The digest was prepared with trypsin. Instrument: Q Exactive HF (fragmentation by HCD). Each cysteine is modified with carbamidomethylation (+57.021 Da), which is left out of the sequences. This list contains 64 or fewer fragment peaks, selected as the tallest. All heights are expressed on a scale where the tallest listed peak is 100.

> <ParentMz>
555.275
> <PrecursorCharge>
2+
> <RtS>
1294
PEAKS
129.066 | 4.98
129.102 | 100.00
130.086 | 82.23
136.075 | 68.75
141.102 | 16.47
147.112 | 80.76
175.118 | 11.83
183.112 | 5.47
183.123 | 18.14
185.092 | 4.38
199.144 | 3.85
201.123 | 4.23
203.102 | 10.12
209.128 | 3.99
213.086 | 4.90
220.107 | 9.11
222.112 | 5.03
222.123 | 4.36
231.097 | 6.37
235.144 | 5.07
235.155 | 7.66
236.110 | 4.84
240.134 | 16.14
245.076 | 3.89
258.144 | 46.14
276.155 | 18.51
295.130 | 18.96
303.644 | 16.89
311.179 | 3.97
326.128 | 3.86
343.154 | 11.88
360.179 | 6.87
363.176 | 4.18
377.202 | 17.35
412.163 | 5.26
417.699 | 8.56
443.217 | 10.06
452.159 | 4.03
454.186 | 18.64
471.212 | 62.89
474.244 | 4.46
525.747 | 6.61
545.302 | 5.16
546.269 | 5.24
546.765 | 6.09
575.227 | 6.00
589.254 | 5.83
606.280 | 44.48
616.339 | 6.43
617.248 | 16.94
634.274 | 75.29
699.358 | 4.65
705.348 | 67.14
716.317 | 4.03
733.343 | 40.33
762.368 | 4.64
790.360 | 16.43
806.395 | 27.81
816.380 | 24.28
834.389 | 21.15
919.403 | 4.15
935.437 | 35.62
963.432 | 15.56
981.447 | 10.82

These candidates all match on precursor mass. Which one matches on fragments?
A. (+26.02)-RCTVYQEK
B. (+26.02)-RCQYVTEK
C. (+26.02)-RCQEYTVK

(+26.02)-RCQYVTEK, candidate B. Number of matched b and y ions: 7 for A, 11 for B and 5 for C.

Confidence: good, 90%
Peaks accounted for: [(129.102, "y1-H2O"), (130.086, "y1-NH3"), (136.075, "Y immonium"), (147.112, "y1"), (183.112, "int(VT-H2O)"), (183.123, "b1"), (201.123, "int(VT)"), (203.102, "int(TE-CO)"), (213.086, "int(TE-H2O)"), (231.097, "int(TE)"), (258.144, "y2-H2O"), (276.155, "y2"), (326.128, "b2-NH3"), (343.154, "b2"), (360.179, "y3-NH3"), (377.202, "y3"), (417.699, "b6²⁺"), (443.217, "a3"), (452.159, "int(CQY)"), (454.186, "b3-NH3"), (471.212, "b3"), (546.269, "precursor-H2O²⁺"), (606.280, "a4"), (617.248, "b4-NH3"), (634.274, "b4"), (705.348, "a5"), (716.317, "b5-NH3"), (733.343, "b5"), (806.395, "a6"), (816.380, "b6-H2O"), (834.389, "b6"), (935.437, "a7"), (963.432, "b7")]